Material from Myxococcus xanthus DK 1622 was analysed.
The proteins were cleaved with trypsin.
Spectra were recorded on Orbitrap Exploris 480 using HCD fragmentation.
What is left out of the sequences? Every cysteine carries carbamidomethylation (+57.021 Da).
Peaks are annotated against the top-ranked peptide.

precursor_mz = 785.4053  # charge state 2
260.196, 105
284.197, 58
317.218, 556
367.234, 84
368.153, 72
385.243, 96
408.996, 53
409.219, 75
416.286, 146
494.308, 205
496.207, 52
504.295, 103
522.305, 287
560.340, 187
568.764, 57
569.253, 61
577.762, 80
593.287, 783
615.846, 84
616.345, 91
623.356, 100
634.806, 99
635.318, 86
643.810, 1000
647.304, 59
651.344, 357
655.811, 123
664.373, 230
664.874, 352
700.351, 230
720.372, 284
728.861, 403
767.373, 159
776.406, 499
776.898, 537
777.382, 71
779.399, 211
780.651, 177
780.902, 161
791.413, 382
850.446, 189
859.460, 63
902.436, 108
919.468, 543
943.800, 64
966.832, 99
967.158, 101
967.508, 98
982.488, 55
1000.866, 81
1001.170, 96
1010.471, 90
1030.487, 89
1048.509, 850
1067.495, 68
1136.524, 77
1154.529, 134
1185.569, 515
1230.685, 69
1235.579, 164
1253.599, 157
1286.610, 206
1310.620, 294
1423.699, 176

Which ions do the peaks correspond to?
643.810 [y12++], 1048.509 [y10+], 593.287 [y11++], 317.218 [y3+], 919.468 [y9+], 776.898 [p-NH3++], 1185.569 [y11+], 776.406 [p-H2O++], 728.861 [y14++], 791.413 [y8+], 651.344 [b6+], 1310.620 [b13+], 522.305 [b5+], 720.372 [y7+], 700.351 [y13++], 779.399 [b7+], 1286.610 [y12+], 494.308 [a5+], 850.446 [b8+], 560.340 [y6+], 1423.699 [b14+], 1235.579 [b12-H2O+], 1253.599 [b12+], 416.286 [y4+], 1154.529 [b11+], 655.811 [b13++], 902.436 [y9-NH3+], 260.196 [y2+], 504.295 [b5-H2O+], 634.806 [y12-H2O++], 385.243 [b4+], 1010.471 [b9+], 1030.487 [y10-H2O+], 367.234 [b4-H2O+], 577.762 [b11++], 1136.524 [b11-H2O+], 409.219 [int. GITH], 368.153 [int. THE], 1067.495 [b10+], 569.253 [b11-NH3++], 647.304 [b13-NH3++], 284.197 [b3+], 568.764 [b11-H2O++]

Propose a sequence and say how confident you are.
LGITHEQACGSVGLK (confidence 99%)

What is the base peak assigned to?
That's y12++ at m/z 643.810, in other words the last 12 residues (THEQACGSVGLK), charge 2+.